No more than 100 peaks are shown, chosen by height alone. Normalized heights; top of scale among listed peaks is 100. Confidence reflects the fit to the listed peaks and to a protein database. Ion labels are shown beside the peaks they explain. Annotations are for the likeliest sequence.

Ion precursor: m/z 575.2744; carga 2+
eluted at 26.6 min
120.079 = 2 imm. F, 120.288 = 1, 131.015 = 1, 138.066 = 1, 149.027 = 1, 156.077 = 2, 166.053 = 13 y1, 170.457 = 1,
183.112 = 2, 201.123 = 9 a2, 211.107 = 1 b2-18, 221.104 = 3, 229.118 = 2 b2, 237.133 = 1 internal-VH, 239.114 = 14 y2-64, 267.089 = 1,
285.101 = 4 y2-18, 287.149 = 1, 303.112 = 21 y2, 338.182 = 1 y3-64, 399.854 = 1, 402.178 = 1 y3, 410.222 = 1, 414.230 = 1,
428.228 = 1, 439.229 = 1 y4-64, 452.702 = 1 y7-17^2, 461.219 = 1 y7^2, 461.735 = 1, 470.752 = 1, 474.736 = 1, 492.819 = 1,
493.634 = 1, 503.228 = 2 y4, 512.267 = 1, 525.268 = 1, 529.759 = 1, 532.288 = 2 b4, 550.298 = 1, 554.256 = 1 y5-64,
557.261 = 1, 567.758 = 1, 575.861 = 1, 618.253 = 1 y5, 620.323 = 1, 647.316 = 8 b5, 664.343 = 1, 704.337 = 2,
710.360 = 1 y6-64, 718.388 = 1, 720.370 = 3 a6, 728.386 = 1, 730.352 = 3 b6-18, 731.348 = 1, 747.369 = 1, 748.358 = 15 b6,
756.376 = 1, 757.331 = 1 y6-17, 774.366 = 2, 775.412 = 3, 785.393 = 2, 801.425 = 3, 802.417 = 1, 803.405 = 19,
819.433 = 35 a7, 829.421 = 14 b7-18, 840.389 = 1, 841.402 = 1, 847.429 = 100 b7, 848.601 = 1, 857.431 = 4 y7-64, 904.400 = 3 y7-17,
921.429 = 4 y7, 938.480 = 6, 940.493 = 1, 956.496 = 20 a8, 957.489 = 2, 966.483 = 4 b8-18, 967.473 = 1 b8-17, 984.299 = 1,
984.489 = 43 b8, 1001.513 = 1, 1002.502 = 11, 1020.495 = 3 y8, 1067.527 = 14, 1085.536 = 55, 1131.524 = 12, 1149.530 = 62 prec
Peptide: EVFRDTVHM[Oxidation]
Confidence: very strong
PTMs: oxidation on M9; Molecular formula: C49H76N14O16S; Bonds covered: 7 of 8; Observed mass: 1148.534 Da; Stretches of unproven order: F3-R4

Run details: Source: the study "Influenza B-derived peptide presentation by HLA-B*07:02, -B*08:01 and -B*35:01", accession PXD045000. Taxonomy: Homo sapiens. Sample conditions: strain: C1R.B*35:01; material: B-lymphoblastoid cells; genotype: transfected with HLA-B*35:01; treatment: uninfected; extract: HLA class I peptides immunopurified with W6/32 antibody; fraction: pool 6. Digestion enzyme: none used. The mass spectrometer used for acquisition was Q Exactive.